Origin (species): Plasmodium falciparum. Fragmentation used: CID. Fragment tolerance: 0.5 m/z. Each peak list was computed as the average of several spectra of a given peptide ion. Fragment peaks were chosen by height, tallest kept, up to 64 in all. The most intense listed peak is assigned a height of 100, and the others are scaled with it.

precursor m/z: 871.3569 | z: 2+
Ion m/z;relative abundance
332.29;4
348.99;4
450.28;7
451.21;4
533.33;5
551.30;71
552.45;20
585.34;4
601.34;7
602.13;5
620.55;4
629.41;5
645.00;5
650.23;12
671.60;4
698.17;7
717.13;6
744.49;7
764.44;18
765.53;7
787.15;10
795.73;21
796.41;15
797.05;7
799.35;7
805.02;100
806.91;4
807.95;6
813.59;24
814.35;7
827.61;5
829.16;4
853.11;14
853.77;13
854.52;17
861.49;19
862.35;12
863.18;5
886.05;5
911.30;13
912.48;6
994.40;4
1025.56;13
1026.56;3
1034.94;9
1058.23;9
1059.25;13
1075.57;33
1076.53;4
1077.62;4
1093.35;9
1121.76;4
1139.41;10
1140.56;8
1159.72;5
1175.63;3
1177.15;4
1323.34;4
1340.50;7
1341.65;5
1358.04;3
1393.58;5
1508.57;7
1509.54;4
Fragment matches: 450.28 -> y4, 533.33 -> y5-H2O, 551.30 -> y5, 552.45 -> y5 M+1, 650.23 -> y6, 717.13 -> b6, 744.49 -> y13++, 764.44 -> y7, 765.53 -> y7 M+1, 911.30 -> y8, 912.48 -> y8 M+1, 994.40 -> b9-H3PO4, 1025.56 -> y9, 1026.56 -> y9 M+1, 1093.35 -> b10-H3PO4, 1139.41 -> y10, 1140.56 -> y10 M+1, 1393.58 -> b12, 1508.57 -> b13, 1509.54 -> b13 M+1
Matches:
1. SS[+79.9663]FSNNNFNVTTDSK - 0.60
2. S[+79.9663]SFSNNNFNVTTDSK - 0.35
The peaks do not settle the modification site.